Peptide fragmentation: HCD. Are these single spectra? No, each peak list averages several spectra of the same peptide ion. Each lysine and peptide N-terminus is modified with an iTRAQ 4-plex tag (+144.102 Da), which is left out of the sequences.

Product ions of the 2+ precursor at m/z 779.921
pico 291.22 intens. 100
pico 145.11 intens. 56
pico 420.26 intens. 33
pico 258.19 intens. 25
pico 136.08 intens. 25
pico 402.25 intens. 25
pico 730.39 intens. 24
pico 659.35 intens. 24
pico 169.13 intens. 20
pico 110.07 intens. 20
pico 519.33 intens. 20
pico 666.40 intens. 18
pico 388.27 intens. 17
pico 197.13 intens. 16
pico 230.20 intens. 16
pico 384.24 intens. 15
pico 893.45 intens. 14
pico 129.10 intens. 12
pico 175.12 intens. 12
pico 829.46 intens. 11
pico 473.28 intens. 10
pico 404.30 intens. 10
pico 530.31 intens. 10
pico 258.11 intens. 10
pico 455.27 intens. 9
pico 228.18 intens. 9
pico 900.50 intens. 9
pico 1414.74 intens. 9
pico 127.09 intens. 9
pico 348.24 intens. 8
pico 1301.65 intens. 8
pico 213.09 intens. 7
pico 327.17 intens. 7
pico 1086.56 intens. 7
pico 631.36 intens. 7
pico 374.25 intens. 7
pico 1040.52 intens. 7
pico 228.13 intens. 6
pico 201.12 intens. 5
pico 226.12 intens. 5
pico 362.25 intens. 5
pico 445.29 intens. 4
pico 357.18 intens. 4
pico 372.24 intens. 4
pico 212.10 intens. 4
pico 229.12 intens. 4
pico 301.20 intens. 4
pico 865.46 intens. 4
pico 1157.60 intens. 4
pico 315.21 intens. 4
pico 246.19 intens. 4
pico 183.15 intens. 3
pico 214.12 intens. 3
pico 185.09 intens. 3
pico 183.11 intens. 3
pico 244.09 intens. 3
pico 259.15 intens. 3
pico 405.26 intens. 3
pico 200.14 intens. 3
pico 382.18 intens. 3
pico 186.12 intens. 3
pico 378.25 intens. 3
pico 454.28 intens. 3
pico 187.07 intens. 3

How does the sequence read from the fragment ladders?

The precursor is at m/z 779.921, its charge is 2+, and its neutral mass is 1557.827 Da.

y series, read from the C-terminus, beginning at water plus a proton (19.018):
y1 291.22: +272.20 = K(+144.10)
y2 420.26: +129.04 = E
y3 519.33: +99.07 = V
y4 666.40: +147.07 = F
y5 829.46: +163.06 = Y
y6 900.50: +71.04 = A
y(n) 1086.56: +186.06 = perhaps W, or A + D, or E + G (order unknown)
y(n) 1157.60: +71.04 = A
y(n) 1301.65: +144.05 = perhaps G + S (order unknown)
From the last y ion up to MH+: 257.18 = L/I with the terminal +144.10

b series, N-terminal end first, starting from the mass of a proton (1.007):
b1 258.19: +257.18 = L/I with the terminal +144.10
b2 315.21: +57.02 = G
b3 402.25: +87.04 = S
b4 473.28: +71.03 = A
b5 530.31: +57.03 = G
b6 659.35: +129.04 = E
b7 730.39: +71.04 = A
b8 893.45: +163.06 = Y
b9 1040.52: +147.07 = F
From the last b ion up to MH+ less water: 500.30 = residues left unassigned

So the match is LGSAGEAYFVEK, and its mass works out to 1557.828 Da. The masses do not tell L from I, so that choice is not read from the ladders.

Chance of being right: 0.99
Assignments: 291.22 [y1], 420.26 [y2], 519.33 [y3], 666.40 [y4], 829.46 [y5], 900.50 [y6], 1086.56 [y8], 1157.60 [y9], 1301.65 [y11], 258.19 [b1], 315.21 [b2], 402.25 [b3], 473.28 [b4], 530.31 [b5], 659.35 [b6], 730.39 [b7], 893.45 [b8], 1040.52 [b9], 384.24 [b3-H2O], 455.27 [b4-H2O], 230.20 [a1], 374.25 [a3], 445.29 [a4], 631.36 [a6], 865.46 [a8], 187.07 [GE internal], 201.12 [VE-CO internal], 229.12 [VE internal], 258.11 [AGE internal], 382.18 [AYF internal], 136.08 [imm. Y], 145.11 [intact tag]